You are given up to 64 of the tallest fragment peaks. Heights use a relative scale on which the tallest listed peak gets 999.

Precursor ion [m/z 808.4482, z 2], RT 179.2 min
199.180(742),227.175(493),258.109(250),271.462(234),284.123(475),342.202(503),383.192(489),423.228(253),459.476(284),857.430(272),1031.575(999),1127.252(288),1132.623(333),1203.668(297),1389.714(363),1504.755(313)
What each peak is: 199.180: a2, 227.175: b2, 258.109: internal DAA, 284.123: internal PAD, 342.202: b3, 383.192: internal PADV, 1031.575: y9, 1132.623: y10, 1203.668: y11, 1389.714: y13
Ranking:
1. LIDAATPADVLELFK (prob. 0.90)
Molecular formula: C75H122N16O23 | Bonds covered: 5 of 14 | Protein's organism: Chlorobaculum tepidum | Neutral mass: 1614.882 Da | Order not fixed by the main ion series: P7-K15

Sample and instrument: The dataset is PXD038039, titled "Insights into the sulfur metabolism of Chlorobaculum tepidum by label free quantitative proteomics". The sample derives from Chlorobaculum tepidum TLS. Protease: trypsin. Ion dissociation was performed by HCD.